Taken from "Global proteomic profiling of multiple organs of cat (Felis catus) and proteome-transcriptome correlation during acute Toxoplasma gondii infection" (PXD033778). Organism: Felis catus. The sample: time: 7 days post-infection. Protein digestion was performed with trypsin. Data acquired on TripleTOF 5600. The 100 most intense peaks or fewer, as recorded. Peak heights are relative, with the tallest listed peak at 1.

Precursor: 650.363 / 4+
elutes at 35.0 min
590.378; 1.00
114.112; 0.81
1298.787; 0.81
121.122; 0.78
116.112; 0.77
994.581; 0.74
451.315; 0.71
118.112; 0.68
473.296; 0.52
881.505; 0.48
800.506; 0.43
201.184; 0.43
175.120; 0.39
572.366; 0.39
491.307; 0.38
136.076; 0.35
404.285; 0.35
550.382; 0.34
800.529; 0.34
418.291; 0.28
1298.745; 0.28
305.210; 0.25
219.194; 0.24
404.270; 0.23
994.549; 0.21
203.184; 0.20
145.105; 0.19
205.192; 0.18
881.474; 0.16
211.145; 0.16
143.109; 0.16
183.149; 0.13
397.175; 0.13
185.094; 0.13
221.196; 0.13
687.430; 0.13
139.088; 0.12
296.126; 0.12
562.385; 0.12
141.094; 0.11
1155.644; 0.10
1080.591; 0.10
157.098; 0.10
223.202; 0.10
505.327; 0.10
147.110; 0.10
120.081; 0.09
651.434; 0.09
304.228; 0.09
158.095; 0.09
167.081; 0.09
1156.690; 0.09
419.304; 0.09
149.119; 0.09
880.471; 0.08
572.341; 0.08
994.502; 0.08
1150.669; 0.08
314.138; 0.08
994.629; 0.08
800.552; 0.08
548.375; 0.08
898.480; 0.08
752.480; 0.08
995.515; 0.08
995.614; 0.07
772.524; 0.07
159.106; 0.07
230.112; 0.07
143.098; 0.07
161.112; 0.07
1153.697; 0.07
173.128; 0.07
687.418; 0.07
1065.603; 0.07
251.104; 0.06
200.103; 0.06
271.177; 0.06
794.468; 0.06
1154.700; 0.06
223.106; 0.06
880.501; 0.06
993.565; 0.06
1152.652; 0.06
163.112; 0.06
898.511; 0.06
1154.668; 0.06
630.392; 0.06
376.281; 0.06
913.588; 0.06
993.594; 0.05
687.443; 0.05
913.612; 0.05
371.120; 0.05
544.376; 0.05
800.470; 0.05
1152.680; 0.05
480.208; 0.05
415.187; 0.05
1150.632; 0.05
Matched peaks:
reporter ion: 114.11
reporter ion: 116.11
reporter ion: 118.11
reporter ion: 121.12
immonium Y: 136.08
cleaved tag: 305.21
a1: 376.28
b1: 404.29
y1: 451.32
b2-H2O: 473.30
b2: 491.31
y2: 550.38
a3: 562.39
b3-H2O: 572.37
b3: 590.38
b4: 687.43
y4: 752.48
a5: 772.52
b5: 800.51
y5: 881.51
b6: 913.61
y7: 1065.60
b9-NH3: 1152.68
Best candidate: (itraq8)-VSVPLIAQGNSYPSETTVK(itraq8)
Probability: 90%
Calculated monoisotopic mass: 2597.4526 Da
Backbone bonds with an ion: 11 of 18
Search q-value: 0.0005
Precursor neutral mass: 2597.423 Da
Order not fixed by the main ion series: A7-Y12, P13-S14